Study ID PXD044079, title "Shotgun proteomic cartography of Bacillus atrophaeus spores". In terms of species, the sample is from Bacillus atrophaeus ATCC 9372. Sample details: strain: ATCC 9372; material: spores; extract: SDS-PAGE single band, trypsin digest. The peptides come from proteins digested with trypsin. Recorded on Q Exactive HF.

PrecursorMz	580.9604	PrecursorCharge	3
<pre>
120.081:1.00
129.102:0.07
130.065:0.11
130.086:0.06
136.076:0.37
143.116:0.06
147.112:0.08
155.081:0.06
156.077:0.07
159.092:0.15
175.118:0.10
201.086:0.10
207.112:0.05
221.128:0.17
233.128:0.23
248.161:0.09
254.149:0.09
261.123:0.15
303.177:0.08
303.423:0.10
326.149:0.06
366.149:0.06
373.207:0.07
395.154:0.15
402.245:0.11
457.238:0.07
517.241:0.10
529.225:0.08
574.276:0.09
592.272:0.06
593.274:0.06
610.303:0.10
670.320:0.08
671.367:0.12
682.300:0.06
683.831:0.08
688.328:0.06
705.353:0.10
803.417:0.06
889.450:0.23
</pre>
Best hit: TFQTNIFSMFYLTK
Posterior probability: 0.90
Monoisotopic mass: 1739.8593 Da; Precursor mass error: +0.1 ppm; Protein match: Oxidoreductase (BATR1942_02850, A0ABM5LUI0); Residues: 147-160; Protein's organism: Bacillus atrophaeus
Peak identities: {"y1 +K": 147.112, "y2 +T": 248.161, "y5 +FYL": 671.367, "y7 +SM": 889.450, "b5": 592.272, "b6 +I": 705.353, "y1-H2O": 129.102, "y1-NH3": 130.086, "y4-NH3++": 254.149, "b6-NH3": 688.328, "a2": 221.128, "internal FSM": 366.149, "internal QTNI": 457.238, "F immonium": 120.081, "Y immonium": 136.076}